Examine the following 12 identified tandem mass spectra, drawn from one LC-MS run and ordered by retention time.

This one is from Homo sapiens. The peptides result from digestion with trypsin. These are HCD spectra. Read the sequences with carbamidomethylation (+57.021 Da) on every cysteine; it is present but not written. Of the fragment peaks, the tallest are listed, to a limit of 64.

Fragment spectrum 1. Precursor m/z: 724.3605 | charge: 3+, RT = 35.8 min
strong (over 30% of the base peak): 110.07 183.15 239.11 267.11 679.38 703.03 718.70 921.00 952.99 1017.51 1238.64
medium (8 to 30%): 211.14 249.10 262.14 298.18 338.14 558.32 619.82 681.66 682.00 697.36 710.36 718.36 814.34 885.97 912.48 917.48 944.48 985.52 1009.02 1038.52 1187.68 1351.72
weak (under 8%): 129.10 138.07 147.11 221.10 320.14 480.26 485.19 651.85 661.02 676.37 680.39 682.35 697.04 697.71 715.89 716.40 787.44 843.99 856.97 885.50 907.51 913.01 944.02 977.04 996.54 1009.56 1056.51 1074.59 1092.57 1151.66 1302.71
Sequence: HEAM(+15.99)ITDLEERLRREEK - fairly confident
PTMs: oxidation on M4
From protein: Myosin-9 (MYH9, P35579)
Neutral mass: 2170.060 Da
Explained peaks:
y1+ +K	147.11
y8++	558.32
y10++ +LE	679.38
y14++	917.48
y15++ +A	952.99
y16++ +E	1017.51
b2+ +HE	267.11
b3+ +A	338.14
b7+	814.34
y1-H2O+	129.10
y15-CH4SO++	921.00
y15-NH3++	944.48
y16-CH4SO++	985.52
b2-H2O+	249.10
b3-H2O+	320.14
a2+	239.11
precursor-CH4SO+++	703.03
precursor-H2O+++	718.36
precursor-NH3+++	718.70
imm(H)	110.07
Probable co-eluting peptide: PISINYRTEIDK (2+, m/z 724.89): b2+ 211.14, y2+ 262.14, b3+ 298.18, y8+ 1038.52, y10+ 1238.64, y11+ 1351.72

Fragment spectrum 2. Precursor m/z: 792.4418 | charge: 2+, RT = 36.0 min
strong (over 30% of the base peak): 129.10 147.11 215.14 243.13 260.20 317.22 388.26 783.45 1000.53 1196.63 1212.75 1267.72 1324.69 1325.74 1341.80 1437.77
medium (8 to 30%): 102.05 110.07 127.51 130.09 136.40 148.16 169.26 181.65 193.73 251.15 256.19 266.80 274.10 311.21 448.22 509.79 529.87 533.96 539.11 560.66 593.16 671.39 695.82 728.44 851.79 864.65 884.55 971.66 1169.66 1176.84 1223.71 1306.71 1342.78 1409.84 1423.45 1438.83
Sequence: EIETNLRSGPVAGIK - fairly confident
PTMs: none
From protein: Utrophin (UTRN, P46939)
Neutral mass: 1582.869 Da
Explained peaks:
y1+ +K	147.11
y2+ +I	260.20
y3+ +G	317.22
y4+ +A	388.26
y8+	728.44
b2+ +EI	243.13
b11+	1196.63
b13+ +AG	1324.69
b14+ +I	1437.77
y1-H2O+	129.10
y1-NH3+	130.09
a1+	102.05
a2+	215.14

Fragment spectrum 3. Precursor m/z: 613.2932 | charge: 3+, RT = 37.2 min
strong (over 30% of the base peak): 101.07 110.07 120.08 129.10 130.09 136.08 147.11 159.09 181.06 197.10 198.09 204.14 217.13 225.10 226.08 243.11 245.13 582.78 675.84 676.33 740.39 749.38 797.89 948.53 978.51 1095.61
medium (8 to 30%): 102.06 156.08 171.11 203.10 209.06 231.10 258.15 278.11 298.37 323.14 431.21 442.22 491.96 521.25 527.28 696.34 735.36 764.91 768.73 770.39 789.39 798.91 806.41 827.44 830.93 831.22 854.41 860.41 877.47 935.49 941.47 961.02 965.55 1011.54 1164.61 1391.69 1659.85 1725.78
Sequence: QNPFWWTHQRHDGK with an M+1 precursor - fairly confident
PTMs: none
From protein: Pre-mRNA-processing-splicing factor 8 (PRPF8, Q6P2Q9)
Neutral mass: 1836.858 Da (M+1 peak)
Explained peaks:
y1+ +K	147.11
y2+ +G	204.14
y6+	740.39
y9++ +WTH	582.78
y12++ +PFW	797.89
b2+ +QN	243.11
y1-H2O+	129.10
y1-NH3+	130.09
y7-NH3+	860.41
b2-H2O+	225.10
b2-NH3+	226.08
b3-NH3+	323.14
a1+	101.07
internal-PFW	431.21
imm(H)	110.07
imm(F)	120.08
imm(W)	159.09

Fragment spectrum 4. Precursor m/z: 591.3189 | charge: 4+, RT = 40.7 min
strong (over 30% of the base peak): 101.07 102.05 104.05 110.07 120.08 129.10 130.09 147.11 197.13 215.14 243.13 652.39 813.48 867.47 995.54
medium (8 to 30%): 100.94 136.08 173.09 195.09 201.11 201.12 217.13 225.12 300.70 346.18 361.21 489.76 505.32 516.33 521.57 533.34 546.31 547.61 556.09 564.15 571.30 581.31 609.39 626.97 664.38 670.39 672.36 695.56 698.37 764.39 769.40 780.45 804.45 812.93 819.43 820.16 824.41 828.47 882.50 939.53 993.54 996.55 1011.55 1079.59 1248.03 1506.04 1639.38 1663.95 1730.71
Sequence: ELEIAQDRNIAIQSQFTRTK with an M+1 precursor - fairly confident
PTMs: none
From protein: Nucleoprotein TPR (TPR, P12270)
Neutral mass: 2361.246 Da (M+1 peak)
Explained peaks:
y1+ +K	147.11
y4+ +TRT	505.32
y5+ +F	652.39
y6+ +Q	780.45
y7+ +S	867.47
y8+ +Q	995.54
b2+ +EL	243.13
y1-H2O+	129.10
y1-NH3+	130.09
y8-NH3++	489.76
y9-NH3++	546.31
b2-H2O+	225.12
a1+	102.05
a2+	215.14
imm(Q)	101.07
imm(F)	120.08

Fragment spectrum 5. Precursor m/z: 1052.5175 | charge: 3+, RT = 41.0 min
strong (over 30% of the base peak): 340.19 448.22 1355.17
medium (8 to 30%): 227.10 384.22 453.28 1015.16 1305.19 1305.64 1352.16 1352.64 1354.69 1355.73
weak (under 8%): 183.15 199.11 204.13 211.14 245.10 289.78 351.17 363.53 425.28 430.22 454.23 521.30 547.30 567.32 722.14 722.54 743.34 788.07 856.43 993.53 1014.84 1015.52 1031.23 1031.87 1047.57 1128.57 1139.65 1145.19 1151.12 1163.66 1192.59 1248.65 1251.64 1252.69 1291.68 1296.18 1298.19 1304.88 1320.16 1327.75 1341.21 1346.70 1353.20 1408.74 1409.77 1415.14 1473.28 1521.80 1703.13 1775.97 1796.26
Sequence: IPEINSSDMSAHVTSPSGRVTEAEIVPM(+15.99)GK - fairly confident
PTMs: oxidation on M28
From protein: Filamin-B (FLNB, O75369)
Neutral mass: 3154.531 Da
Explained peaks:
y2+ +GK	204.13
y3+ +M(+15.99)	351.17
y4+ +P	448.22
y5+ +V	547.30
y26++	1352.16
b2+ +IP	211.14
b3+ +E	340.19
b4+ +I	453.28
b5+ +N	567.32
b26++	1354.69
y4-H2O+	430.22
a2+	183.15
a4+	425.28
internal-PEIN	454.23

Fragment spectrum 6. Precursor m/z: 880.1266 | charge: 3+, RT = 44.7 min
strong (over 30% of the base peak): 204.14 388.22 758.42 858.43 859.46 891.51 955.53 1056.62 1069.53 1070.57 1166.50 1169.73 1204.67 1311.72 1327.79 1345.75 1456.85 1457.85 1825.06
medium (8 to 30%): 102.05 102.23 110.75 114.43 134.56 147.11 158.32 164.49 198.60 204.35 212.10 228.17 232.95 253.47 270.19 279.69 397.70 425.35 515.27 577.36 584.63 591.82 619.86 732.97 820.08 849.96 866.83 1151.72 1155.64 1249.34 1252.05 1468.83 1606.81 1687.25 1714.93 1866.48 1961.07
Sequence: GSRVDIETPNLEGTLTGPRLGSPSGK - fairly confident
PTMs: none
From protein: Neuroblast differentiation-associated protein AHNAK (AHNAK, Q09666)
Neutral mass: 2637.358 Da
Explained peaks:
y1+ +K	147.11
y2+ +G	204.14
y4+ +PS	388.22
y10+	955.53
b5+	515.27
b8+ +IET	858.43
b10+ +PN	1069.53
b11++ +L	591.82
imm(E)	102.05

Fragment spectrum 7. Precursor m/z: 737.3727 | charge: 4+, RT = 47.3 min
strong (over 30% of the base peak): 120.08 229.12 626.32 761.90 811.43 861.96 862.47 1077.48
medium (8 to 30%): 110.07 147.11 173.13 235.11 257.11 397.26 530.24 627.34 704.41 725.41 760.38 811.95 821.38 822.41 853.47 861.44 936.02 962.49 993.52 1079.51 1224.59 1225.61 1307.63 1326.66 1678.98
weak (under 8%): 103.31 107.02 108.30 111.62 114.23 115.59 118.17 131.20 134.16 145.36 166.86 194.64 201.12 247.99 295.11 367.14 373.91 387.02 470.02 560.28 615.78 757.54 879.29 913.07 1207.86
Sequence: (+42.01)-DVFREATTDFTVDSRPLTQVGGDHIK - fairly confident
PTMs: acetylation on the N-terminus
From protein: Filamin-B (FLNB, O75369)
Neutral mass: 2945.462 Da
Explained peaks:
y1+ +K	147.11
y3+ +HI	397.26
y6+ +GGD	626.32
y7+ +V	725.41
y8+ +Q	853.47
y14++	761.90
y15++ +V	811.43
y16++ +T	861.96
b2+ +(+42.01)-DV	257.11
b4+ +FR	560.28
b9+	1077.48
b9-H2O++	530.24
a2+	229.12
internal-TV-CO	173.13
internal-TV	201.12
internal-GGDH	367.14
imm(H)	110.07
imm(F)	120.08
y16++ M+1	862.47

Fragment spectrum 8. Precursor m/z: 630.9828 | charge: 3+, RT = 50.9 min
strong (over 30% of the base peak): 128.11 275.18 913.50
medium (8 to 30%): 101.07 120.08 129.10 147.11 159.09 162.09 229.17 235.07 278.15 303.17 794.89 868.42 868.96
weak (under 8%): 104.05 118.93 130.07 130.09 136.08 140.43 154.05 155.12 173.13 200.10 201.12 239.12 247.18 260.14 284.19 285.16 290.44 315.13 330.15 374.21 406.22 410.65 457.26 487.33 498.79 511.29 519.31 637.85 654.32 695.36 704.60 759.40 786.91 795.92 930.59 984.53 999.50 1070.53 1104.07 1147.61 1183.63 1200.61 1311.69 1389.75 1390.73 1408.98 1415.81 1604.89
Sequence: (+42.01)-IFAQDGEGQRIDIQMK - fairly confident
PTMs: acetylation on the N-terminus
From protein: Filamin-B (FLNB, O75369)
Neutral mass: 1889.927 Da
Explained peaks:
y1+ +K	147.11
y2+ +M	278.15
y3+ +Q	406.22
y14++	794.89
y15++ +F	868.42
b2+ +(+42.01)-IF	303.17
b3+ +A	374.21
y1-H2O+	129.10
y1-NH3+	130.09
y2-H2O+	260.14
y10-NH3+	1200.61
a1+	128.11
a2+	275.18
internal-AQ	200.10
internal-AQD	315.13
imm(Q)	101.07
imm(M)	104.05
imm(F)	120.08

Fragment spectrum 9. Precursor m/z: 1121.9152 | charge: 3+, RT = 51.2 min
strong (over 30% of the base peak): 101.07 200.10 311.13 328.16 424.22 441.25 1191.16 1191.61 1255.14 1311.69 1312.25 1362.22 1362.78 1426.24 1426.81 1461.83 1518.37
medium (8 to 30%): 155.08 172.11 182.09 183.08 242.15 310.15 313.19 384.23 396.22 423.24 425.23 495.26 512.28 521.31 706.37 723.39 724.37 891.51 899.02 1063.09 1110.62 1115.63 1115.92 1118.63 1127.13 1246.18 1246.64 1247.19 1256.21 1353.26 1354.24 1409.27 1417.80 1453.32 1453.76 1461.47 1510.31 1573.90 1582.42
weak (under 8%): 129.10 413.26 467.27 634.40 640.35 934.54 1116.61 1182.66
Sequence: QAQLAQTLQQQEQASQGLRHQVEQLSSSLK with an M+1 precursor - fairly confident
PTMs: none
From protein: Nuclear mitotic apparatus protein 1 (NUMA1, Q14980)
Neutral mass: 3362.724 Da (M+1 peak)
Explained peaks:
y10+	1118.63
y12++ +RH	706.37
y22++	1255.14
y23++ +L	1311.69
y24++ +T	1362.22
y25++ +Q	1426.24
b2+ +QA	200.10
b3+ +Q	328.16
b4+ +L	441.25
b5+ +A	512.28
b6+ +Q	640.35
y1-H2O+	129.10
y22-NH3++	1246.64
b2-H2O+	182.09
b2-NH3+	183.08
b3-H2O+	310.15
b3-NH3+	311.13
b4-H2O+	423.24
b4-NH3+	424.22
b5-NH3+	495.26
b7-NH3+	724.37
a1+	101.07
a2+	172.11
precursor-NH3+++	1115.92
internal-QL	242.15
internal-AQL	313.19

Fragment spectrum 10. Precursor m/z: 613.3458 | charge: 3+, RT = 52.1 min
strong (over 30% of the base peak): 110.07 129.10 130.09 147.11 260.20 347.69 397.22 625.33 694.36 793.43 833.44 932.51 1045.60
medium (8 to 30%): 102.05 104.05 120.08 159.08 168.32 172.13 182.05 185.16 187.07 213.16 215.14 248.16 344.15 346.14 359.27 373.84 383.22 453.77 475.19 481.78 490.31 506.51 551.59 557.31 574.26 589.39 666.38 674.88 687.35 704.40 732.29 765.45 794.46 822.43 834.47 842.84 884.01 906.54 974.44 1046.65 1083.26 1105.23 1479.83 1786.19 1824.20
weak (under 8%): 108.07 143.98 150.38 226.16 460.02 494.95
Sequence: ADLTRHVLVEDVMVLK - confident
PTMs: none
From protein: Nesprin-2 (SYNE2, Q8WXH0)
Neutral mass: 1837.016 Da
Explained peaks:
y1+ +K	147.11
y2+ +L	260.20
y3+ +V	359.27
y4+ +M	490.31
y5+ +V	589.39
y6+ +D	704.40
y7+ +E	833.44
y8+ +V	932.51
y9+ +L	1045.60
b2+ +AD	187.07
b5+ +LTR	557.31
b6+ +H	694.36
b6++	347.69
b7+ +V	793.43
b7++	397.22
b8++ +L	453.77
b11++ +VED	625.33
b12++ +V	674.88
y1-H2O+	129.10
y1-NH3+	130.09
a2+	159.08
a7+	765.45
internal-VL-CO	185.16
internal-VL	213.16
internal-LT	215.14
internal-VED	344.15
internal-DVM	346.14
imm(E)	102.05
imm(M)	104.05
imm(H)	110.07

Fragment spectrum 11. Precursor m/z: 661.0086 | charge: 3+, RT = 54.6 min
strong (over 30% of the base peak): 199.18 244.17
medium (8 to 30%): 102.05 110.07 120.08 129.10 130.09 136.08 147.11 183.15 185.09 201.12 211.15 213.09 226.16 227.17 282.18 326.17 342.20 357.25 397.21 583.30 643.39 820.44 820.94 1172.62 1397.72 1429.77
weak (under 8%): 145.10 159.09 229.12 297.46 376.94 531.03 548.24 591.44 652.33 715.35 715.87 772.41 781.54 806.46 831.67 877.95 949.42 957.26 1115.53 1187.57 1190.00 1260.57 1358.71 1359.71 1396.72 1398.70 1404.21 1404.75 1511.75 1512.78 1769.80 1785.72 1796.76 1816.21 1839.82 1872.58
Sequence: LLDPLAWDNHYGTQIPK - fairly confident
PTMs: none
From protein: Coagulation factor VIII (F8, P00451)
Neutral mass: 1980.004 Da
Explained peaks:
y1+ +K	147.11
y2+ +P	244.17
y3+ +I	357.25
y12++	715.35
b2+ +LL	227.17
b3+ +D	342.20
y1-H2O+	129.10
y1-NH3+	130.09
y2-H2O+	226.16
a2+	199.18
internal-PL-CO	183.15
internal-DP-CO	185.09
internal-LD-CO	201.12
internal-PL	211.15
internal-DP	213.09
internal-LD	229.12
internal-PLA	282.18
internal-LDP	326.17
imm(H)	110.07
imm(Y)	136.08
imm(W)	159.09

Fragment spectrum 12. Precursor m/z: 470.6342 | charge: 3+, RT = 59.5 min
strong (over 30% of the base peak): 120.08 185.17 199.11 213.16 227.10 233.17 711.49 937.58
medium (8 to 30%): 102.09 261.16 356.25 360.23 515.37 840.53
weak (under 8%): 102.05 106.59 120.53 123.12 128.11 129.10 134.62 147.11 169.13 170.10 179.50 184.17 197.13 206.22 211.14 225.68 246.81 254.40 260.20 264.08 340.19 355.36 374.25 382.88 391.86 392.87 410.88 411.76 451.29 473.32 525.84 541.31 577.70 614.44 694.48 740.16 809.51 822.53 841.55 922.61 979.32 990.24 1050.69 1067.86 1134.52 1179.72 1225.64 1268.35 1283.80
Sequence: VLFLPEPVVRLK - confident
PTMs: none
From protein: Protein sidekick-1 (SDK1, Q7Z5N4)
Neutral mass: 1408.881 Da
Explained peaks:
y1+ +K	147.11
y2+ +L	260.20
y4+ +VR	515.37
y5+ +V	614.44
y6+ +P	711.49
y6++	356.25
y7+ +E	840.53
y8+ +P	937.58
y9++ +L	525.84
b2+ +VL	213.16
b3+ +F	360.23
b4+ +L	473.32
y1-H2O+	129.10
y7-H2O+	822.53
y7-H2O++	411.76
y10-H2O+	1179.72
a2+	185.17
internal-PE-CO	199.11
internal-LP	211.14
internal-PE	227.10
internal-LF-CO	233.17
internal-LF	261.16
internal-LPE	340.19
internal-LFL	374.25
imm(E)	102.05
imm(F)	120.08